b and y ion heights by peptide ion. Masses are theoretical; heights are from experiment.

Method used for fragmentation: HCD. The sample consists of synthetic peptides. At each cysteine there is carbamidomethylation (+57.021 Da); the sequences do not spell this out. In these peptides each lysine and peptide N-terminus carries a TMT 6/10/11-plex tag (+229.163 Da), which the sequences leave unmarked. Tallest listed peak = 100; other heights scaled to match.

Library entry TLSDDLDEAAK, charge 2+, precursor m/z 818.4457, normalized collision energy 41
331.218 89 b1
376.276 74 y1
444.302 43 b2
447.313 49 y2
518.350 48 y3
531.334 16 b3
646.361 62 b4
647.393 68 y4
761.388 100 b5
762.419 34 y5
874.472 15 b6
875.504 32 y6
989.499 65 b7
990.531 32 y7
1105.557 9 y8
1118.542 33 b8
1189.579 20 b9
1192.589 15 y9
1260.616 9 b10
1305.674 6 y10

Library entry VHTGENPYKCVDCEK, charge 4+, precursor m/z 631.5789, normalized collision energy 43
233.652 48 b2++
284.176 24 b3++
312.687 27 b4++
329.239 100 b1
333.178 2 y3++
376.276 64 y1
377.208 30 b5++
434.230 35 b6++
440.226 2 y5++
466.298 84 b2
482.756 5 b7++
505.318 26 y2
567.345 13 b3
620.322 2 b12+++
624.367 14 b4
665.349 44 y3
698.870 16 y7++
753.409 19 b5
780.376 42 y4
828.928 11 y9++
867.452 16 b6
879.444 9 y5
1039.475 7 y6

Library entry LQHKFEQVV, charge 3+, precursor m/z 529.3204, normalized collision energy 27
118.086 6 y1
217.155 19 y2
304.690 6 b3++
345.213 6 y3
471.313 6 b2
483.318 44 b4++
556.853 22 b5++
558.324 3 y7++
621.374 59 b6++
685.403 100 b7++
734.937 16 b8++

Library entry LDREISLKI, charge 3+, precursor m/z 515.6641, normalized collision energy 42
132.102 8 y1
307.695 38 b3++
343.254 36 b1
372.216 30 b4++
428.758 4 b5++
458.281 78 b2
472.274 15 b6++
489.360 100 y2
528.816 14 b7++
544.355 38 y7++
601.869 16 y8++
602.444 39 y3
614.382 10 b3
689.476 89 y4
743.425 4 b4
802.560 16 y5
931.603 13 y6
943.541 8 b6
1056.625 16 b7

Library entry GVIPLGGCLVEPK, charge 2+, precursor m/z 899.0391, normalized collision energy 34
287.192 7 b1
376.276 10 y1
386.260 61 b2
473.328 100 y2
499.344 83 b3
596.397 2 b4
602.371 19 y3
649.871 11 y10++
701.440 6 y4
706.413 5 y11++
709.481 12 b5
766.502 4 b6
814.524 4 y5
823.524 3 b7
974.554 4 y6
983.555 5 b8
1031.576 3 y7
1088.597 12 y8
1096.639 6 b9
1195.707 10 b10
1298.734 49 y10
1324.750 22 b11
1411.818 4 y11

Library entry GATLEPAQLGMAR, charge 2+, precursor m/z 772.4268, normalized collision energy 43
175.119 55 y1
246.156 8 y2
287.192 36 b1
358.229 38 b2
377.197 5 y3
434.218 15 y4
459.276 63 b3
547.302 11 y5
572.361 45 b4
675.361 5 y6
701.403 100 b5
746.398 3 y7
798.456 8 b6
843.451 70 y8
869.493 16 b7
972.493 7 y9
997.552 9 b8
1085.577 7 y10
1167.657 2 b10
1186.625 6 y11
1257.662 3 y12

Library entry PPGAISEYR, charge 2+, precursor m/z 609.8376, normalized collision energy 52
175.119 100 y1
327.223 7 b1
338.182 76 y2
467.225 4 y3
481.297 28 b3
552.334 53 b4
554.257 6 y4
665.418 8 b5
667.341 3 y5
738.378 3 y6
752.450 5 b6
795.400 3 y7
892.452 6 y8

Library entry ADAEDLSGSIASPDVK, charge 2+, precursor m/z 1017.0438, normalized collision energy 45
301.207 28 b1
376.276 43 y1
416.234 100 b2
475.344 51 y2
487.271 20 b3
590.371 4 y3
616.314 26 b4
687.424 17 y4
731.341 78 b5
774.456 6 y5
844.425 11 b6
931.457 6 b7
988.478 7 b8
1075.510 9 b9
1188.595 1 b10

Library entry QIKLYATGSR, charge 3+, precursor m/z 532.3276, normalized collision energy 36
175.119 90 y1
262.151 6 y2
319.172 9 y3
358.229 63 b1
414.789 75 b3++
420.220 16 y4
471.331 100 b4++
491.257 32 y5
552.863 97 b5++
562.835 41 y8++
588.381 79 b6++
619.377 62 y9++
638.905 40 b7++
654.321 40 y6
667.416 48 b8++
710.932 73 b9++
767.405 31 y7
1104.718 2 b5
1124.662 4 y8
1237.747 6 y9

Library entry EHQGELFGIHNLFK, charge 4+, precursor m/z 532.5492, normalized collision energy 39
248.639 14 b2++
312.669 33 b3++
341.180 37 b4++
359.213 56 b1
376.276 61 y1
405.701 92 b5++
444.269 24 y5++
459.909 4 b10+++
462.243 32 b6++
496.272 90 b2
497.923 6 b11+++
523.344 100 y2
529.321 6 y7++
535.777 9 b7++
564.288 48 b8++
602.856 7 y8++
620.830 6 b9++
624.330 8 b3
636.428 44 y3
659.398 4 y9++
681.352 6 b4
750.471 52 y4
810.394 12 b5
887.530 13 y5
923.478 5 b6
1057.636 3 y7
1070.547 2 b7
1127.568 9 b8